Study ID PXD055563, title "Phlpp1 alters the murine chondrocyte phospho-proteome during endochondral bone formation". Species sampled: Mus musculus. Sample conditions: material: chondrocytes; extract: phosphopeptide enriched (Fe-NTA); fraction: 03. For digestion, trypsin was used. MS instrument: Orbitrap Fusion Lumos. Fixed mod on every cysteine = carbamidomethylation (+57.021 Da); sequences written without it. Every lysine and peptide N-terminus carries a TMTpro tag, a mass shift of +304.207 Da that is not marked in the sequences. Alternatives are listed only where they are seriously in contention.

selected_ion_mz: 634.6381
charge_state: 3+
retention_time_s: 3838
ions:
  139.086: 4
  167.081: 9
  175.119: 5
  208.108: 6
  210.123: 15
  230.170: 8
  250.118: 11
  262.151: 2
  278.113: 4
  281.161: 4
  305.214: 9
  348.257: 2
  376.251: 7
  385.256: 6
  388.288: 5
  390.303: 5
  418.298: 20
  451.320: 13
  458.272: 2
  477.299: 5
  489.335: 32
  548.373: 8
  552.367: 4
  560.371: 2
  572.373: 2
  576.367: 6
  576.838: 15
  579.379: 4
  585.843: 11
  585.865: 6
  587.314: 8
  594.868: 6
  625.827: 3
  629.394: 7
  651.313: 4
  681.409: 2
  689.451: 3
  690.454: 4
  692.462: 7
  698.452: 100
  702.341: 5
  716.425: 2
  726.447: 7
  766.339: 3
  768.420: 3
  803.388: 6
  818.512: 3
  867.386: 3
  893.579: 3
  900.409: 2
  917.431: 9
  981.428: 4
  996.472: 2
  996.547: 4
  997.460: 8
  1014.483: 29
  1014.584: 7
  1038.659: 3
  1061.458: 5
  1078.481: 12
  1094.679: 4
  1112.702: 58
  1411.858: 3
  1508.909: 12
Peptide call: IAAS[Phospho]PPNTDEM[Oxidation]ISR, high
Calculated mass: 1900.8926 Da | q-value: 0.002 | Source protein: TGF-beta-activated kinase 1 and MAP3K7-binding protein 2 (Tab2, Q99K90) | Protein positions: 369-382 | Taxon: Mus musculus | Measured neutral mass: 1900.892 Da | Cleavage: one end was not made by the enzyme | Order taken from the database: S4-P5, E10-I12
Peak annotations: 489.335 b2, 1014.483 y9-CH4SO, 418.298 b1, 1078.481 y9, 305.214 tag ion, 917.431 y8-CH4SO, 587.314 y5-CH4SO, 629.394 b4-H3PO4, 726.447 b5-H3PO4, 803.388 y7-CH4SO, 1061.458 y9-NH3, 175.119 y1, 390.303 a1, 702.341 y6-CH4SO, 981.428 y8, 651.313 y5, 867.386 y7, 766.339 y6, 262.151 y2, 560.371 b3, 458.272 y4-CH4SO